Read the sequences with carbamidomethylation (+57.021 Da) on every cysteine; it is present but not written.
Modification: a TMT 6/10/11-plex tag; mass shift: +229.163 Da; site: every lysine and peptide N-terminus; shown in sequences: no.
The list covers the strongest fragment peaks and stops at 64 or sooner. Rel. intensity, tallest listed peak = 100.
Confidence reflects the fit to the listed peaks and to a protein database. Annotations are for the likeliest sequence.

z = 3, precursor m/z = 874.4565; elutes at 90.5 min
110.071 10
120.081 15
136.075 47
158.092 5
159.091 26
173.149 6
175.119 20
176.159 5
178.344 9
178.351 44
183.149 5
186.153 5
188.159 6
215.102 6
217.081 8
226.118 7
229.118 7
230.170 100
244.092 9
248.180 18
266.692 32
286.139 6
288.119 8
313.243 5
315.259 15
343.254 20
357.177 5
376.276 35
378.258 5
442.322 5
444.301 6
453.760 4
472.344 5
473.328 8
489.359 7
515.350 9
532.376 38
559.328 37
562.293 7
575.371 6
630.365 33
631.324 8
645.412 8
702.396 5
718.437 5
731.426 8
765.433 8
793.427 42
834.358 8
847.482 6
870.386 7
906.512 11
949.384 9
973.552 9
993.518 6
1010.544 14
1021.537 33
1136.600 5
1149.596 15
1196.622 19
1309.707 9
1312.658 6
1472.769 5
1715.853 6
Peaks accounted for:
175.119,y1
532.376,y2
266.692,y2^2
718.437,y4
847.482,y5
1010.544,y6
1196.622,y7
1309.707,y8
1472.769,y9
1715.853,y11
343.254,b1
444.301,b2
559.328,b3
630.365,b4
793.427,b5
906.512,b6
1021.537,b7
1149.596,b8
1312.658,b9
158.092,y1-NH3
515.350,y2-NH3
993.518,y6-NH3
315.259,a1
765.433,a5
217.081,int TD
229.118,int LD
244.092,int DQ
288.119,int TDA
357.177,int LDQ
136.075,Imm-Y
159.091,Imm-W
230.170,cleaved tag
What it could be:
1) ITDAYLDQYLWYEADKR	99%
Mods: only the fixed ones
Calculated monoisotopic mass: 2620.3579 Da
Error: -3.9 ppm
Matched intensity: 67%
Backbone bonds with an ion: 15 of 16
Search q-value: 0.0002
Precursor neutral mass: 2620.348 Da
Residues the ladder does not order: A14-D15

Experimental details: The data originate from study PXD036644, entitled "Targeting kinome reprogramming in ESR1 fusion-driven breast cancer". Species listed for the study: Homo sapiens and Mus musculus. Cryo-pulverized tumors lysed in 8M urea, LysC/trypsin digested, TMT11 labelled, high-pH RP fractionated (96 to 25 fractions); Fe-NTA phosphopeptide enrichment; Easy-nLC 1200 with Orbitrap Fusion Lumos, HCD. Recorded for this sample: material: patient-derived xenograft tumor; clinical group: ER-positive breast cancer; fraction: 05. Proteins were digested with trypsin. Fragmentation type: HCD.